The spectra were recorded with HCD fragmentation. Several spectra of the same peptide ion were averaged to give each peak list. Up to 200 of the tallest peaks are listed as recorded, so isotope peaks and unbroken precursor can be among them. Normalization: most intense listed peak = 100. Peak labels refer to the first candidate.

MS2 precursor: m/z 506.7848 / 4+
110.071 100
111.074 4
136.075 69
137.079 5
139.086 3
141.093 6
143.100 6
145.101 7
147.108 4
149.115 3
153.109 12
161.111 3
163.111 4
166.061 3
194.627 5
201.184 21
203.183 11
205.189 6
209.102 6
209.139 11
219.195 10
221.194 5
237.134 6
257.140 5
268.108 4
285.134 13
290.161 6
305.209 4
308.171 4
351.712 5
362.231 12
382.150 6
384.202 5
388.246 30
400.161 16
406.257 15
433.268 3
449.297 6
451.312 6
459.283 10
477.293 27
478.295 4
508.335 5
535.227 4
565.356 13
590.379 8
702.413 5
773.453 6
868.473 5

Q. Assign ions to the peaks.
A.
- immonium H, 110.071
- immonium H M+1, 111.074
- immonium Y, 136.075
- immonium Y M+1, 137.079
- int AH, 209.102
- int HV-CO, 209.139
- int HV, 237.134
- int FH-CO, 257.140
- int FH, 285.134
- whole tag, 305.209
- int HVA, 308.171
- y4 2+, 351.712
- int FHV, 384.202
- int DFH, 400.161
- b1, 406.257
- a2, 449.297
- y1, 451.312
- b2-H2O, 459.283
- b2, 477.293
- b2 M+1, 478.295
- y3, 565.356
- b3, 590.379
- y4, 702.413
- y5, 773.453
- b5, 868.473

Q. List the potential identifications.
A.
- [iTRAQ8plex]-TALYDFHVAHGGK[iTRAQ8plex] (confidence 99%)

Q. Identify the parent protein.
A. Aminomethyltransferase, mitochondrial (GDCST, O65396), residues 39 to 51.

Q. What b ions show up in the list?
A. b1, b2, b3 and b5.

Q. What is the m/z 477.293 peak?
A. For m/z 477.293, the assignment is b2: the first 2 residues (TA), charge 1+.